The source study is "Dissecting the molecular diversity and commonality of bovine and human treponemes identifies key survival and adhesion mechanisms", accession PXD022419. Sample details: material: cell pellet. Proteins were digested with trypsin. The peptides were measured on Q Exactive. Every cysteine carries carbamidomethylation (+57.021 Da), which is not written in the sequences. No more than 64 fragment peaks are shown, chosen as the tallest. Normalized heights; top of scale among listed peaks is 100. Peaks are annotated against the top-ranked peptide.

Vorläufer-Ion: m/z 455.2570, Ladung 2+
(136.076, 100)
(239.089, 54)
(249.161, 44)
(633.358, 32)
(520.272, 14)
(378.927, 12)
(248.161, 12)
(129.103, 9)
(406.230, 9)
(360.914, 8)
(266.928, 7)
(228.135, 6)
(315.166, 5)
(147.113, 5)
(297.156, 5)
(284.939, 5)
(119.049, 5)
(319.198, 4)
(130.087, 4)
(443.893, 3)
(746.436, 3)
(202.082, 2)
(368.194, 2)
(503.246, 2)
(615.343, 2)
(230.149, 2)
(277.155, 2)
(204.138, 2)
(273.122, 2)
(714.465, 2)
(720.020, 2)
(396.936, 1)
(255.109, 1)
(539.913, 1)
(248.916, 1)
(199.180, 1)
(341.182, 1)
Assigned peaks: 147.113 (y1 +K) | 248.161 (y2 +T) | 319.198 (y3 +A) | 406.230 (y4 +S) | 520.272 (y5 +N) | 633.358 (y6 +L) | 746.436 (y7 +I) | 277.155 (b2 +YI) | 129.103 (y1-H2O) | 130.087 (y1-NH3) | 230.149 (y2-H2O) | 503.246 (y5-NH3) | 615.343 (y6-H2O) | 249.161 (a2) | 202.082 (int(NS)) | 228.135 (int(LN)) | 255.109 (int(NSA-H2O)) | 273.122 (int(NSA)) | 297.156 (int(LNS-H2O)) | 315.166 (int(LNS)) | 136.076 (immonium Y)
Possible sequences: {"YILNSATK": "near certain"}
Molecular formula: C41H68N10O13
Theoretical neutral mass: 908.4967 Da
Precursor error: +3.0 ppm
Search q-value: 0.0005
Neutral mass: 908.499 Da